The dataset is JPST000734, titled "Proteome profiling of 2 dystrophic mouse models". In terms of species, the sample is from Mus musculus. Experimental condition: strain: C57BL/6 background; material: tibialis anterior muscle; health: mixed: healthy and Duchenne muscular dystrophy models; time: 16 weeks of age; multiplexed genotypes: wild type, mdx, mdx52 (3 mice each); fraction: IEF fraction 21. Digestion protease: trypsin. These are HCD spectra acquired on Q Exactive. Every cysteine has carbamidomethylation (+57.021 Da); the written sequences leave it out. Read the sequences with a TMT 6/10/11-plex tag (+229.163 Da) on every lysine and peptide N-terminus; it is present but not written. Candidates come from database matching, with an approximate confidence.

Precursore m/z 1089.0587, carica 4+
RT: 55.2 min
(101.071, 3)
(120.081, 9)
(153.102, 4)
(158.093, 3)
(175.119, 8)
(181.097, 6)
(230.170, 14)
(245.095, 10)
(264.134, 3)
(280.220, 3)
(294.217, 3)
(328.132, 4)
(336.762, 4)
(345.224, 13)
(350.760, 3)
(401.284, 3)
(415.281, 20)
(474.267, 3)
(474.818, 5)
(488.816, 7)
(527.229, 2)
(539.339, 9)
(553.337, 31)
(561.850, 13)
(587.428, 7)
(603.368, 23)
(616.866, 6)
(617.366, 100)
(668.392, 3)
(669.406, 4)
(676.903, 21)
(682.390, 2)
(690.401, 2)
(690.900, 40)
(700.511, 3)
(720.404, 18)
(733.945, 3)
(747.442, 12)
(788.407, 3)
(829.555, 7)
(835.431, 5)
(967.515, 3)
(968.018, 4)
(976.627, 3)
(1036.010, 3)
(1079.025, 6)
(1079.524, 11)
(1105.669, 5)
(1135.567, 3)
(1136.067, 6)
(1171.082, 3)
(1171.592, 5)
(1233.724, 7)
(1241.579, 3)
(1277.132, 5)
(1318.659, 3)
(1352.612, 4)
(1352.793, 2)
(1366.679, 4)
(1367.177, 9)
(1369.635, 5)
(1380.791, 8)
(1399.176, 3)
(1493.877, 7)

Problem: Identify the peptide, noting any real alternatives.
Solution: {"KIEFEQFLPM(+15.99)M(+15.99)QAISNNKDQGGYEDFVEGLR": "99%"}

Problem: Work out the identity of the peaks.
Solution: 101.071 is immonium Q, 120.081 is immonium F, 158.093 is y1-17, 175.119 is y1, 230.170 is intact tag, 245.095 is int PM(+15.99), 294.217 is b1^2, 345.224 is y3, 350.760 is b2^2, 415.281 is b3^2, 474.267 is y4, 488.816 is b4^2, 553.337 is b5^2, 587.428 is b1, 617.366 is b6^2, 682.390 is b7-17^2, 690.900 is b7^2, 700.511 is b2, 720.404 is y6, 747.442 is b8^2, 829.555 is b3, 835.431 is y7, 976.627 is b4, 1079.025 is y17^2, 1079.524 is y17^2 13C, 1105.669 is b5, 1135.567 is y18^2, 1136.067 is y18^2 13C, 1171.082 is y19^2, 1171.592 is y19^2 13C, 1233.724 is b6, 1241.579 is y11, 1352.612 is y12-17, 1352.793 is a7, 1369.635 is y12, 1380.791 is b7, 1493.877 is b8

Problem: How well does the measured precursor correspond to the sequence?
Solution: Since the calculated m/z is 1089.0589, the error works out to -0.2 ppm.

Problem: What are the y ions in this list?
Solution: y1, y3, y4, y6, y7, y11, y12, y17, y18 and y19.

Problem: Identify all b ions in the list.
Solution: b1, b2, b3, b4, b5, b6, b7 and b8.